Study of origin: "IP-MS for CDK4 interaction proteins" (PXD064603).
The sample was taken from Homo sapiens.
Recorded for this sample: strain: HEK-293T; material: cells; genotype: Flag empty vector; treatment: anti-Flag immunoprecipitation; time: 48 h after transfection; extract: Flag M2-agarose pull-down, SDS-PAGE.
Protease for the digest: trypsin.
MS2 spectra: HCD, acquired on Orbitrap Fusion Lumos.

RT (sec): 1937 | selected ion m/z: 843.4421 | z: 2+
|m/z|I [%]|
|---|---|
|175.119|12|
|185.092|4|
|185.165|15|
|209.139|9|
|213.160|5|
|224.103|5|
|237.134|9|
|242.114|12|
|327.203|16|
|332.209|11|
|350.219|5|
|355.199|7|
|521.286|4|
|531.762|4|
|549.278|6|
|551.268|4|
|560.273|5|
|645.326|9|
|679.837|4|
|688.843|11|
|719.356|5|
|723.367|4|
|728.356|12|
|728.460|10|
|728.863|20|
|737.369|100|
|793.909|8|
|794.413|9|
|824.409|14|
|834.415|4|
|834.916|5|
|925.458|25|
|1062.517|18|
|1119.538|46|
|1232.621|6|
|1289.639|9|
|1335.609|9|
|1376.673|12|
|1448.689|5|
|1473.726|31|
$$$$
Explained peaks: 175.119 -> y1; 185.092 -> int(PS); 185.165 -> a2; 213.160 -> b2; 224.103 -> int(PSG-H2O); 242.114 -> int(PSG); 355.199 -> int(LPSG); 531.762 -> y8^2; 549.278 -> int(PSGIGH); 551.268 -> y9-H2O^2; 560.273 -> y9^2; 645.326 -> y11^2; 679.837 -> y12-H2O^2; 688.843 -> y12^2; 723.367 -> y5; 728.356 -> y13-H2O^2; 728.863 -> y13-H2O^2 iso1; 737.369 -> y13^2; 793.909 -> y14^2; 794.413 -> y14^2 iso1; 824.409 -> y6; 925.458 -> y7; 1062.517 -> y8; 1119.538 -> y9; 1232.621 -> y10; 1289.639 -> y11; 1376.673 -> y12; 1473.726 -> y13
Matches:
1. VLPSGIGHTTNC[Propionamide]FLR	more likely than not